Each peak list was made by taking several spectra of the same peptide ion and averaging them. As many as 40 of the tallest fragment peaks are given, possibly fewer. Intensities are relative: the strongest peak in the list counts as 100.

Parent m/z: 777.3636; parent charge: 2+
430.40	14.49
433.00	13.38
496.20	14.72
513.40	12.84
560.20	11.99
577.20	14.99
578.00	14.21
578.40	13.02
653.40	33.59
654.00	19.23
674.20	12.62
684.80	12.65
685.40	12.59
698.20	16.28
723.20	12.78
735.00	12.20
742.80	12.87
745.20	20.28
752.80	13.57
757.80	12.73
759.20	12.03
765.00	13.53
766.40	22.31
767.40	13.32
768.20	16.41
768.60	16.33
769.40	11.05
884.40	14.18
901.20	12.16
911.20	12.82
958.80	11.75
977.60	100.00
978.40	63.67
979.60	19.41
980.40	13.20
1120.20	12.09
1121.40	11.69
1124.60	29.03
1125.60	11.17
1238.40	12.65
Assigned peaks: 653.40 (y6) | 766.40 (y7 +I) | 977.60 (y9 +PN) | 1124.60 (y10 +M(+15.99)) | 684.80 (y12++ +ML) | 430.40 (b4) | 577.20 (b5 +M(+15.99)) | 674.20 (b6 +P) | 560.20 (b5-NH3) | 884.40 (b8-NH3) | 768.60 (precursor-H2O++) | 767.40 (y7 isotope) | 978.40 (y9 isotope) | 1125.60 (y10 isotope)
Suggested sequence: GQMLM(+15.99)PNIGYGSNR
Assignment confidence: 0.90
Could also be: GQM(+15.99)LMPNIGYGSNR 0.10
The site of the modification is ambiguous.
Mods: oxidation on M5
Calculated mass: 1552.7126 Da
Bond coverage: 6 of 13

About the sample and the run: Sample organism: Danio rerio. Fragmentation was carried out by CID. Fragments were measured at unit resolution, so match them within 0.5 m/z.